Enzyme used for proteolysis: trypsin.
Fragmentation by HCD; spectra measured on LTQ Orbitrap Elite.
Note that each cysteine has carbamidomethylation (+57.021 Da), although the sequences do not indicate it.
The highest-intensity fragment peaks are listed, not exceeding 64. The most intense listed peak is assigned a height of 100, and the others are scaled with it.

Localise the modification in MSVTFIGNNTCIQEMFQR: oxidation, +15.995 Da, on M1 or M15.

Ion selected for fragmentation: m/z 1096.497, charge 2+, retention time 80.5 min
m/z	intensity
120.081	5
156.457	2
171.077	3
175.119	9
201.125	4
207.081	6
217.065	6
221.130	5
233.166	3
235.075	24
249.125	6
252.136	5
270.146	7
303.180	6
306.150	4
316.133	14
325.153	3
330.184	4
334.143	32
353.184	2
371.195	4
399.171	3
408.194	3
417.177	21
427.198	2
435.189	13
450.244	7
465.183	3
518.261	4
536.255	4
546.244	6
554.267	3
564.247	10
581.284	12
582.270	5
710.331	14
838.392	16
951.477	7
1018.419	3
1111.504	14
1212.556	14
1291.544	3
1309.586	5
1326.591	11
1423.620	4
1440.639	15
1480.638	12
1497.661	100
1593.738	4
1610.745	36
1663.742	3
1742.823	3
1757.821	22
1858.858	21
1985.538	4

Supporting ion data: b3 at 334.143, y12 at 1497.661 and y13 at 1610.745. Fit: M1, not M15. Assigned site M1: M[Oxidation]SVTFIGNNTCIQEMFQR.

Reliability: 0.99
Labelled peaks: 1497.661 -> y12 | 1610.745 -> y13 | 334.143 -> b3 | 235.075 -> b2 | 1757.821 -> y14 | 417.177 -> b4-H2O | 1858.858 -> y15 | 838.392 -> y6 | 1440.639 -> y11 | 1212.556 -> y9 | 316.133 -> b3-H2O | 710.331 -> y5 | 1111.504 -> y8 | 435.189 -> b4 | 1480.638 -> y12-NH3 | 581.284 -> y4 | 1326.591 -> y10 | 564.247 -> b5-H2O | 175.119 -> y1 | 951.477 -> y7 | 450.244 -> y3 | 270.146 -> b3-CH4SO | 249.125 -> internal TF | 303.180 -> y2 | 207.081 -> a2 | 217.065 -> b2-H2O | 582.270 -> b5 | 221.130 -> internal TF-CO | 120.081 -> imm F | 1309.586 -> y10-NH3 | 371.195 -> b4-CH4SO | 1423.620 -> y11-NH3 | 201.125 -> internal VT | 518.261 -> b5-CH4SO | 1593.738 -> y13-NH3 | 306.150 -> a3 | 171.077 -> b2-CH4SO | 554.267 -> a5